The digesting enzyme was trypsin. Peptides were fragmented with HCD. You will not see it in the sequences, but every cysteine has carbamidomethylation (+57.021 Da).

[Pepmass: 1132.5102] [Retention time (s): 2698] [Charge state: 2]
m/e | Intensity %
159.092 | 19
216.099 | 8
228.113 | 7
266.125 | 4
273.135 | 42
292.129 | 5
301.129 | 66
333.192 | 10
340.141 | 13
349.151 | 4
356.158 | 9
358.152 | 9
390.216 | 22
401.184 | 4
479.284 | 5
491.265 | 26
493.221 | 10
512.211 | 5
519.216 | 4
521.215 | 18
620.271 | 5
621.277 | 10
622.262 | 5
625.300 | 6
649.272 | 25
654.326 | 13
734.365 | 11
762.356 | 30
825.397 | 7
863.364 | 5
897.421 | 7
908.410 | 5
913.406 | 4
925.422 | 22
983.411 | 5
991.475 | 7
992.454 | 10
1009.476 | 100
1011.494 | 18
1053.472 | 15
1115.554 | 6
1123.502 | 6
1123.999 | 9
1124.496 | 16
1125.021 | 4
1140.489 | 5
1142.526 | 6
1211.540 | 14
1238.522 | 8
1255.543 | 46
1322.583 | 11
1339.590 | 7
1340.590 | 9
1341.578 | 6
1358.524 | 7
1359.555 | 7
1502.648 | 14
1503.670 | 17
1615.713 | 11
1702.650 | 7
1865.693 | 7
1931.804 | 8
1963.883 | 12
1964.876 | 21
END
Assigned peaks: y9 (1009.48), b2 (301.13), b10 (1255.54), a2 (273.14), b6 (762.36), y4 (491.27), b5 (649.27), b7 (925.42), y3 (390.22), y17 M+1 (1964.88), imm W (159.09), b4 (521.22), y10 (1124.50), b8 (1053.47), y13 (1502.65), y11 (1211.54), b3-H2O (340.14), y5 (654.33), y17 (1963.88), y14 (1615.71), y12-NH3 (1322.58), a6 (734.37), a4 (493.22), y9-NH3 (992.45), y2 (333.19), a5 (621.28), precursor-NH3^2 (1124.00), PSGN internal (356.16), y12 M+1 (1340.59), b3 (358.15), b17 (1931.80), b10-NH3 (1238.52), QS internal (216.10), y7 (825.40), y9-H2O (991.48), y12 (1339.59), a7 (897.42), precursor-H2O^2 (1123.50), b9 (1140.49), YGYQ internal (512.21), PSGNYT internal (620.27), YQ internal (292.13), b7-NH3 (908.41), GYQ internal (349.15)
Candidate sequences:
1) HYGYQLYQSDPSGNYTGWK: 0.99
Mods: none; Precursor mass error: +3.9 ppm; Backbone bonds with an ion: 14 of 18; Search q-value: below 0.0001; Residues whose order the peaks leave open: H1-Y2, P11-S12, G13-N14, W18-K19